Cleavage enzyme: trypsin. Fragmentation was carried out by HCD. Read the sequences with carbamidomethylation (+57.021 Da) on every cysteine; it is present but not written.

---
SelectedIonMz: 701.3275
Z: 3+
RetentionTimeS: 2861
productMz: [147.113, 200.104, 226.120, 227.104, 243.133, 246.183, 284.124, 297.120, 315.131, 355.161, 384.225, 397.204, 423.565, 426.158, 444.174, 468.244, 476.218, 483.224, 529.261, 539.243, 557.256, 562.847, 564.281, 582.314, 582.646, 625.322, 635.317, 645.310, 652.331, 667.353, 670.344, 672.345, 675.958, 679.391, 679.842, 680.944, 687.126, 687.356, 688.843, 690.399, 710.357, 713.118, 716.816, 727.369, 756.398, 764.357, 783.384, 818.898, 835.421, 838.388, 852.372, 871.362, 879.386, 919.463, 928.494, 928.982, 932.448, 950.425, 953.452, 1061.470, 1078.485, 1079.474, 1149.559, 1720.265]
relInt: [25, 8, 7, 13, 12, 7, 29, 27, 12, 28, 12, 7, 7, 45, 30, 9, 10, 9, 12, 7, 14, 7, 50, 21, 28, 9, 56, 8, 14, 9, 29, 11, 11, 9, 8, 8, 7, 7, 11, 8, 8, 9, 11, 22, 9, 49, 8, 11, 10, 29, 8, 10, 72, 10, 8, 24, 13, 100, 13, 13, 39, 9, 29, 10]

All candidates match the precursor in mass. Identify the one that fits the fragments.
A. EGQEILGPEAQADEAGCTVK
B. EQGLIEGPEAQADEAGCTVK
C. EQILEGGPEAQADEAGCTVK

A, peptide EGQEILGPEAQADEAGCTVK. Matched b and y ions per candidate: 15 for A, 13 for B and 12 for C.

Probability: 0.99
Matched peaks: y9 = 950.425 | y8 = 879.386 | y6 = 635.317 | y5 = 564.281 | y7 = 764.357 | b4-18 = 426.158 | y10 = 1078.485 | b4 = 444.174 | b6 = 670.344 | GPE internal = 284.124 | GPEA internal = 355.161 | b3-18 = 297.120 | y1 = 147.113 | b7 = 727.369 | b5 = 557.256 | b6-18 = 652.331 | b9 = 953.452 | y10-17 = 1061.470 | PE internal = 227.104 | a5 = 529.261 | EI internal = 243.133 | b3 = 315.131 | y14^2+ = 716.816 | AQ internal = 200.104 | b5-18 = 539.243 | y2 = 246.183